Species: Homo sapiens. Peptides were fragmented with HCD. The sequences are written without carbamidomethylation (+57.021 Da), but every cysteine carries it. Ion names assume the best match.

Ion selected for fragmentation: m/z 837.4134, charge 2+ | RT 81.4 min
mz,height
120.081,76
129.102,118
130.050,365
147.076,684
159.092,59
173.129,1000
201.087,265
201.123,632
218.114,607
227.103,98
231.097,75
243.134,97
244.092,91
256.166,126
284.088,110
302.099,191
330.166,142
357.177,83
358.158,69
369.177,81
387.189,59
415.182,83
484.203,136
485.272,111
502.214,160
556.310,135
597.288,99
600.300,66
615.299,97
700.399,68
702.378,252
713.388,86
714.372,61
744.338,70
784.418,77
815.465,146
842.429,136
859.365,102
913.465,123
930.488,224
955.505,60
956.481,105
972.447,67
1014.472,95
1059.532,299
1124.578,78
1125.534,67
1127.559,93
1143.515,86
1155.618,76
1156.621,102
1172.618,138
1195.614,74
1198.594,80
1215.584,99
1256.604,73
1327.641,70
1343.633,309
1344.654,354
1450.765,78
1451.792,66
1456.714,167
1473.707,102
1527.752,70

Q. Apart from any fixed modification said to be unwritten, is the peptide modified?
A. Negative.

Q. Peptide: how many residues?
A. Length: 15 residues.

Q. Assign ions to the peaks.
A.
y1	147.076
y2	218.114
y6	702.378
y7	815.465
y8	930.488
y9	1059.532
y10	1172.618
y12	1344.654
y13	1473.707
b2	201.123
b3	330.166
b4	387.189
b5	502.214
b6	615.299
b7	744.338
b8	859.365
b9	972.447
b11	1215.584
b12	1343.633
b13	1456.714
b14	1527.752
y1-NH3	130.050
y2-NH3	201.087
y8-NH3	913.465
y12-NH3	1327.641
b4-H2O	369.177
b5-H2O	484.203
b6-H2O	597.288
a2	173.129
internal LE	243.134
internal DQ	244.092
internal EGD-H2O	284.088
internal EGD	302.099
internal DQI	357.177
internal DLE	358.158
internal LEGD	415.182
internal LKDQ	485.272

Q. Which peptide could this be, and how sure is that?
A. SLEGDLEDLKDQIAQ
Probability correct: 99%
Alternatives: none found